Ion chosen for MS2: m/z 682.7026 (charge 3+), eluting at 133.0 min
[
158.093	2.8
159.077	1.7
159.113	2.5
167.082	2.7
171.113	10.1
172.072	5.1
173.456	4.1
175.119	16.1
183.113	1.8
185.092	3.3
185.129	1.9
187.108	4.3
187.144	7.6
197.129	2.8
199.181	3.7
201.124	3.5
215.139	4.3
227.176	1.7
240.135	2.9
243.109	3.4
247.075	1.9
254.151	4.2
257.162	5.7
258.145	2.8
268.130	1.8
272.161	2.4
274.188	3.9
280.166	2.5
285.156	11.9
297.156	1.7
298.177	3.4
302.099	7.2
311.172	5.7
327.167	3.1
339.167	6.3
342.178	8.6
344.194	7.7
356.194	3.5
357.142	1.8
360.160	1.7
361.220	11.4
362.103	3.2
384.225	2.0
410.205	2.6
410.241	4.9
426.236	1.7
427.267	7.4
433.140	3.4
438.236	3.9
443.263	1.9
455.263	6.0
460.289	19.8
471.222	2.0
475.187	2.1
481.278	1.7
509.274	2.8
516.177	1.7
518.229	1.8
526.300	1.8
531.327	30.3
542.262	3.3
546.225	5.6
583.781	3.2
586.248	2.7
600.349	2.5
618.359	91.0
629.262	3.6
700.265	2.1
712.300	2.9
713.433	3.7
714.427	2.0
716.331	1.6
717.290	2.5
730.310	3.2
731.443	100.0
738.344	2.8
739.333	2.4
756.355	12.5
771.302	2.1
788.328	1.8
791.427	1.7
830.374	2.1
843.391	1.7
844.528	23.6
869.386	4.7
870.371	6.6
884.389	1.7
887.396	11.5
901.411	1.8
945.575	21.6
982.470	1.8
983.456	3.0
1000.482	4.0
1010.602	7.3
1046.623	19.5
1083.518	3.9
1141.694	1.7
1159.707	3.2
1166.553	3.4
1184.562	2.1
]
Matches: {"VANGIADDMLTTIISAVSVR": "70%", "VANGIADDMLTTILSAVSVR": "25%"}
Fragment matches, assuming the first: y(1)-NH3+ 158.093, internal SA 159.077, internal VS-CO 159.113, b(2)+ 171.113, internal NG 172.072, y(1)+ 175.119, internal IS-H2O 183.113, internal IA 185.129, internal VS 187.108, internal LT-CO 187.144, internal LT-H2O 197.129, internal II-CO 199.181, internal IS 201.124, internal LT 215.139, internal II 227.176, internal SAV-H2O 240.135, internal ANG 243.109, internal DM 247.075, internal ISA-H2O 254.151, a(3)+ 257.162, internal SAV 258.145, b(3)-NH3+ 268.130, internal ISA 272.161, y(2)+ 274.188, b(3)+ 285.156, internal ADD 302.099, b(4)+ 342.178, y(3)-NH3+ 344.194, internal ANGI 356.194, internal DML 360.160, y(3)+ 361.220, internal DDM 362.103, a(5)+ 427.267, internal ADDM 433.140, b(5)-NH3+ 438.236, y(4)-NH3+ 443.263, b(5)+ 455.263, y(4)+ 460.289, internal DDML 475.187, b(6)-NH3+ 509.274, b(6)+ 526.300, y(5)+ 531.327, y(6)-H2O+ 600.349, y(6)+ 618.359, y(7)-H2O+ 713.433, y(7)+ 731.443, b(8)-H2O+ 738.344, b(8)-NH3+ 739.333, b(8)+ 756.355, y(8)+ 844.528, b(9)-H2O+ 869.386, b(9)-NH3+ 870.371, b(9)+ 887.396, y(9)+ 945.575, b(10)-H2O+ 982.470, b(10)-NH3+ 983.456, b(10)+ 1000.482, y(10)+ 1046.623, b(11)-H2O+ 1083.518, y(11)-H2O+ 1141.694, y(11)+ 1159.707, b(12)-H2O+ 1184.562

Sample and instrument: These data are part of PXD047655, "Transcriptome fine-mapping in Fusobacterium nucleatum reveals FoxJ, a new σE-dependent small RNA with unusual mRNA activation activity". Organism(s): Fusobacterium nucleatum subsp. nucleatum ATCC 23726. Sample details: strain: ATCC 23726; material: cells; genome: NZ_CP028109.1. Digestion: trypsin. Acquired on Orbitrap Fusion with HCD.